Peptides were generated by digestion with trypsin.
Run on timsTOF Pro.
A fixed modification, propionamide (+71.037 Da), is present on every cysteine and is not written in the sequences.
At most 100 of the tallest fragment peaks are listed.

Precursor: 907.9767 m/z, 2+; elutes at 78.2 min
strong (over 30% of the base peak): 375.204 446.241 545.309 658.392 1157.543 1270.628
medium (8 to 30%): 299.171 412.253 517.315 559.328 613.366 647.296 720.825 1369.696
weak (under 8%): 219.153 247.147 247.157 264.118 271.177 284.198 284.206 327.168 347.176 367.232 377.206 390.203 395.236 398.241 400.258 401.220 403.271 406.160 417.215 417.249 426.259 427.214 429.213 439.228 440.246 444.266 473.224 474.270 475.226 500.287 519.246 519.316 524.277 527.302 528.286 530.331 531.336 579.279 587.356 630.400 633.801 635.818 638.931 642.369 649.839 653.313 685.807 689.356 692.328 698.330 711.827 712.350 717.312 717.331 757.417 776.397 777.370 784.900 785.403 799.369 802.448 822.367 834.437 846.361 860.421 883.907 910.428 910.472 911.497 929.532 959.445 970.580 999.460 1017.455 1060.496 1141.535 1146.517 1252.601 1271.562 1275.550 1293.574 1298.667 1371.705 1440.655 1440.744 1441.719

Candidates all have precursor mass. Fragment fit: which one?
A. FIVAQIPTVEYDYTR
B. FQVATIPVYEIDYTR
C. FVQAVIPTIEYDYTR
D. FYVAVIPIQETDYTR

The answer is FVQAVIPTIEYDYTR, option C. The number of matched b and y ions is 6 for A, 8 for B, 18 for C and 2 for D.

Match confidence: almost certain, 99%
Matched peaks:
1157.543 → y9
545.309 → b5
446.241 → b4
658.392 → b6
1270.628 → y10
375.204 → b3
517.315 → a5
1369.696 → y11
299.171 → internal VQA
412.253 → internal QAVI
776.397 → y13-NH3++
398.241 → internal VQAV
846.361 → y6
1060.496 → y8
635.818 → y10++
429.213 → b4-NH3
630.400 → a6
785.403 → y13++ M+1
247.147 → b2
1252.601 → y10-H2O
784.900 → y13++
439.228 → y3
579.279 → y9++
219.153 → a2
1440.744 → y12
717.312 → y5
527.302 → b5-H2O
959.445 → y7
284.198 → internal AVI
528.286 → b5-NH3
712.350 → y12-NH3++
834.437 → y14++
Apparently also in the isolation window: ELTEEKESAFEFLSSA/2 at m/z 908.93, with y3 264.118, y4 377.206, b4 473.224, y6 653.313, b11 1293.574, b12 1440.655